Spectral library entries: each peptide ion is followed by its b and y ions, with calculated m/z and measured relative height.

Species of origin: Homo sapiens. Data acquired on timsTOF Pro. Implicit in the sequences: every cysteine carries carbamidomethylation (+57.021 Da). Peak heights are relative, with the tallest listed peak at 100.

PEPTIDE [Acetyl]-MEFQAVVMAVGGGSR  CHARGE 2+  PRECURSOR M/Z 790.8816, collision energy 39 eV
[
303.101 Th, 43 [b2]
376.194 Th, 23 [y4]
433.215 Th, 63 [y5]
450.169 Th, 33 [b3]
532.284 Th, 85 [y6]
578.228 Th, 40 [b4]
603.321 Th, 81 [y7]
649.265 Th, 100 [b5]
734.361 Th, 46 [y8]
748.333 Th, 45 [b6]
833.430 Th, 37 [y9]
847.402 Th, 63 [b7]
932.498 Th, 77 [y10]
1003.535 Th, 55 [y11]
1049.479 Th, 10 [b9]
1131.594 Th, 31 [y12]
1278.662 Th, 8 [y13]
]

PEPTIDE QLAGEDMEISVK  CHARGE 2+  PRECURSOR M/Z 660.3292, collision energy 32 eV
[
333.213 Th, 100 [y3]
446.297 Th, 79 [y4]
575.340 Th, 47 [y5]
706.380 Th, 100 [y6]
821.407 Th, 79 [y7]
1007.471 Th, 43 [y9]
1078.509 Th, 48 [y10]
]

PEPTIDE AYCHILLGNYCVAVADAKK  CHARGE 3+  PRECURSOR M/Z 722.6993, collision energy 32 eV
[
461.272 Th, 30 [y4]
481.260 Th, 58 [y9²⁺]
532.309 Th, 26 [y5]
603.292 Th, 65 [b10²⁺]
631.377 Th, 95 [y6]
645.281 Th, 45 [b5]
702.414 Th, 100 [y7]
704.866 Th, 71 [y13²⁺]
801.483 Th, 60 [y8]
817.950 Th, 57 [y15²⁺]
871.449 Th, 12 [b7]
961.514 Th, 38 [y9]
1124.577 Th, 44 [y10]
1205.577 Th, 25 [b10]
1238.620 Th, 47 [y11]
1521.809 Th, 47 [y14]
]

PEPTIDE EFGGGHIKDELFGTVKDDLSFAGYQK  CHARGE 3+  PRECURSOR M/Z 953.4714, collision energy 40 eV
[
438.235 Th, 100 [y3]
585.242 Th, 73 [b6]
636.317 Th, 63 [y11²⁺]
713.362 Th, 58 [y6]
736.375 Th, 11 [y13²⁺]
858.441 Th, 86 [b16²⁺]
941.448 Th, 77 [b9]
973.468 Th, 67 [b18²⁺]
1016.997 Th, 28 [y18²⁺]
1030.010 Th, 67 [b19²⁺]
1081.044 Th, 62 [y19²⁺]
1143.532 Th, 12 [y10]
1182.579 Th, 69 [b22²⁺]
1183.574 Th, 31 [b11]
1206.116 Th, 15 [y21²⁺]
1271.627 Th, 22 [y11]
1291.648 Th, 28 [y24²⁺]
1292.621 Th, 58 [b24²⁺]
1330.643 Th, 51 [b12]
1471.743 Th, 27 [y13]
1528.764 Th, 12 [y14]
]

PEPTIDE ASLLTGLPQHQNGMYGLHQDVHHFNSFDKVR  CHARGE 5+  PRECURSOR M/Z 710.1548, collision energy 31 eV
[
272.160 Th, 88 [b3]
385.245 Th, 80 [b4]
402.282 Th, 24 [y3]
543.314 Th, 41 [b6]
693.357 Th, 100 [y11²⁺]
751.410 Th, 100 [y6]
814.900 Th, 94 [y13²⁺]
865.453 Th, 76 [y7]
883.430 Th, 43 [y14²⁺]
1446.181 Th, 78 [y24²⁺]
]

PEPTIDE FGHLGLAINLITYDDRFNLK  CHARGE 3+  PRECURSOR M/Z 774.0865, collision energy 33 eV
[
339.208 Th, 96 [y5²⁺]
342.156 Th, 45 [b3]
396.722 Th, 100 [y6²⁺]
405.237 Th, 96 [b8²⁺]
455.240 Th, 21 [b4]
512.262 Th, 31 [b5]
586.291 Th, 51 [y9²⁺]
625.346 Th, 69 [b6]
677.409 Th, 43 [y5]
696.383 Th, 23 [b7]
707.398 Th, 58 [b13²⁺]
756.396 Th, 99 [y12²⁺]
792.436 Th, 62 [y6]
809.467 Th, 43 [b8]
812.938 Th, 63 [y13²⁺]
848.457 Th, 25 [y14²⁺]
904.999 Th, 93 [y15²⁺]
907.463 Th, 23 [y7]
933.510 Th, 31 [y16²⁺]
990.052 Th, 21 [y17²⁺]
1031.031 Th, 25 [b18²⁺]
1036.594 Th, 33 [b10]
1171.574 Th, 56 [y9]
1284.658 Th, 26 [y10]
]

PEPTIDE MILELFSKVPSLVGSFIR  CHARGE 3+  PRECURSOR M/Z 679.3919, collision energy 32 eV
[
245.132 Th, 32 [b2]
339.700 Th, 36 [y6²⁺]
358.216 Th, 51 [b3]
487.258 Th, 42 [b4]
488.285 Th, 47 [y9²⁺]
522.303 Th, 22 [y4]
531.307 Th, 44 [b9²⁺]
537.819 Th, 30 [y10²⁺]
579.325 Th, 100 [y5]
579.833 Th, 42 [b10²⁺]
600.343 Th, 23 [b5]
601.866 Th, 29 [y11²⁺]
645.382 Th, 35 [y12²⁺]
678.393 Th, 29 [y6]
718.917 Th, 53 [y13²⁺]
747.411 Th, 29 [b6]
775.459 Th, 44 [y14²⁺]
791.477 Th, 35 [y7]
801.452 Th, 56 [b15²⁺]
834.443 Th, 20 [b7]
839.980 Th, 8 [y15²⁺]
878.509 Th, 38 [y8]
896.522 Th, 35 [y16²⁺]
953.064 Th, 36 [y17²⁺]
962.538 Th, 34 [b8]
975.562 Th, 72 [y9]
1061.606 Th, 7 [b9]
1074.631 Th, 16 [y10]
1245.691 Th, 28 [b11]
1289.758 Th, 35 [y12]
1436.826 Th, 7 [y13]
]

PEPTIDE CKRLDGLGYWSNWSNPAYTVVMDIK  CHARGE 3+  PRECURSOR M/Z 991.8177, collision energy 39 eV
[
605.333 Th, 66 [y5]
625.826 Th, 11 [y11²⁺]
673.345 Th, 69 [b5]
805.449 Th, 49 [y7]
968.512 Th, 39 [y8]
1003.471 Th, 89 [b17²⁺]
1037.491 Th, 100 [y17²⁺]
1039.549 Th, 47 [y9]
1136.602 Th, 27 [y10]
1185.060 Th, 45 [b20²⁺]
]

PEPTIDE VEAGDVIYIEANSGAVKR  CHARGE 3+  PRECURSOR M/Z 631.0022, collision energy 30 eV
[
229.118 Th, 31 [b2]
300.155 Th, 47 [b3]
402.282 Th, 18 [y3]
466.251 Th, 67 [y9²⁺]
472.204 Th, 72 [b5]
522.793 Th, 25 [y10²⁺]
530.341 Th, 54 [y5]
571.272 Th, 18 [b6]
604.325 Th, 100 [y11²⁺]
617.373 Th, 55 [y6]
660.867 Th, 36 [y12²⁺]
684.356 Th, 21 [b7]
710.401 Th, 17 [y13²⁺]
731.416 Th, 23 [y7]
796.426 Th, 49 [y15²⁺]
802.453 Th, 48 [y8]
831.944 Th, 87 [y16²⁺]
847.420 Th, 38 [b8]
896.465 Th, 84 [y17²⁺]
931.496 Th, 50 [y9]
1044.580 Th, 27 [y10]
1089.546 Th, 25 [b10]
1207.643 Th, 22 [y11]
1320.727 Th, 11 [y12]
]

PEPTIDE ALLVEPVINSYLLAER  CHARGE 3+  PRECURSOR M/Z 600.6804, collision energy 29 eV
[
298.213 Th, 40 [b3]
375.199 Th, 31 [y3]
397.281 Th, 68 [b4]
488.283 Th, 30 [y4]
526.324 Th, 54 [b5]
601.367 Th, 100 [y5]
637.859 Th, 24 [y11²⁺]
722.445 Th, 11 [b7]
764.430 Th, 51 [y6]
851.462 Th, 41 [y7]
949.572 Th, 38 [b9]
965.505 Th, 63 [y8]
1036.604 Th, 47 [b10]
1078.589 Th, 48 [y9]
1177.658 Th, 27 [y10]
1274.710 Th, 26 [y11]
]

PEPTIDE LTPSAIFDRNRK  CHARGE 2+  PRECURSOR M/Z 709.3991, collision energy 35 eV
[
215.139 Th, 100 [b2]
470.261 Th, 22 [b5]
573.358 Th, 52 [y4]
583.345 Th, 50 [b6]
1019.574 Th, 11 [y8]
1106.607 Th, 52 [y9]
1203.659 Th, 51 [y10]
]